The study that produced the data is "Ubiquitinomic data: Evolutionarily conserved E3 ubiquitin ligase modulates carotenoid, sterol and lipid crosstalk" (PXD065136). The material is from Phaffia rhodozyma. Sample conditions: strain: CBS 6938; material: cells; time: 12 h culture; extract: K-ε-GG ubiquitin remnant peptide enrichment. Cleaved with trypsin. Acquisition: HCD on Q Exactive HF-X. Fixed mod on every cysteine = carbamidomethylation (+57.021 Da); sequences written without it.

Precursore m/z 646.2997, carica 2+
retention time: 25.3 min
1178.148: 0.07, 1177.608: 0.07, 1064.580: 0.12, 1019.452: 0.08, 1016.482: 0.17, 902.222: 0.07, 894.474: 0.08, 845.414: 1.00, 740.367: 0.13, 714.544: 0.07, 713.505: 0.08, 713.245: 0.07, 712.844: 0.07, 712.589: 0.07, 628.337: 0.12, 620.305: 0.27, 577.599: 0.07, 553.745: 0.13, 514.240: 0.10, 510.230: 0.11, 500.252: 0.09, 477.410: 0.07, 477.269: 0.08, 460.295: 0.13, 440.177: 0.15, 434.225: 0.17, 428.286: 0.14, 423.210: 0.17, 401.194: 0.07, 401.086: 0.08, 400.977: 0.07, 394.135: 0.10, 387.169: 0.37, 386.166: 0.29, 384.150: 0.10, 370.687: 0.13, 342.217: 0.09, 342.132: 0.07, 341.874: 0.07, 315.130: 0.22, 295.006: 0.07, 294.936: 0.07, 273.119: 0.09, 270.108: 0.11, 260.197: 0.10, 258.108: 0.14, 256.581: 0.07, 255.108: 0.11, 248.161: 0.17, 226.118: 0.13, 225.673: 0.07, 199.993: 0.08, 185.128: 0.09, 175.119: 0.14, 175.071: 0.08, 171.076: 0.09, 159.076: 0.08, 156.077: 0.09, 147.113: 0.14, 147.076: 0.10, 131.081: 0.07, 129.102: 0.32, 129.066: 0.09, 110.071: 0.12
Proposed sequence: SSTGNPQWGETK [0.99]
Modifications: none; Elemental formula: C54H82N16O21; Monoisotopic mass: 1290.5840 Da; Error: +0.6 ppm; Share of listed intensity explained: 38%; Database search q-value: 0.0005; Taxon: Phaffia rhodozyma; Observed mass: 1290.585 Da
Ions assigned: 129.102 -> y_1-H2O; 147.076 -> a_2; 147.113 -> y_1; 175.071 -> b_2; 248.161 -> y_2; 255.108 -> internal TGN-H2O; 258.108 -> b_3-H2O; 273.119 -> internal TGN; 315.130 -> b_4-H2O; 423.210 -> y_7++; 434.225 -> y_4; 620.305 -> y_5; 845.414 -> y_7; 1016.482 -> y_9